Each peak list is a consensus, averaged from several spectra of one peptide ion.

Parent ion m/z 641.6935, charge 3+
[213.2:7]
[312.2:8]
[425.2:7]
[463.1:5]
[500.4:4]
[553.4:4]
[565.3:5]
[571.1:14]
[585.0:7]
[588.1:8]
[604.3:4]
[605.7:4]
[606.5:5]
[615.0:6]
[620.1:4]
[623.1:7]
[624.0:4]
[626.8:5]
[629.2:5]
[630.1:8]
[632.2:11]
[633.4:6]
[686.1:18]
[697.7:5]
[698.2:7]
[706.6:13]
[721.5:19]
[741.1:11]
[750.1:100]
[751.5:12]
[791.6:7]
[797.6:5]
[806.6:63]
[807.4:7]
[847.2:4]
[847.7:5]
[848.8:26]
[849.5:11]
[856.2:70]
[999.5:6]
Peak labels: 999.5 is y9+; 686.1 is y12++ +TNR; 721.5 is y13++ +A; 750.1 is y14++ +G; 806.6 is y15++ +L; 856.2 is y16++ +V; 571.1 is y16+++; 213.2 is b2+ +VL; 312.2 is b3+ +V; 425.2 is b4+ +L; 553.4 is b6+ +GA; 604.3 is b12++; 741.1 is y14-H2O++; 751.5 is b8-NH3+
Proposed peptide: VLVLGATNRPADIDEAIR
How sure: high, 90%
Alternatives: none found
Elemental formula: C83H143N25O27
Theoretical neutral mass: 1922.0585 Da
Matched intensity: 65%
Protein's organism: Schizosaccharomyces pombe
Residues whose order the peaks leave open: V1-L2, T7-R9, P10-D12, I13-R18

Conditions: In terms of species, the sample is from Schizosaccharomyces pombe. Fragmentation | CID. Expect fragment mass errors of up to 0.5 m/z.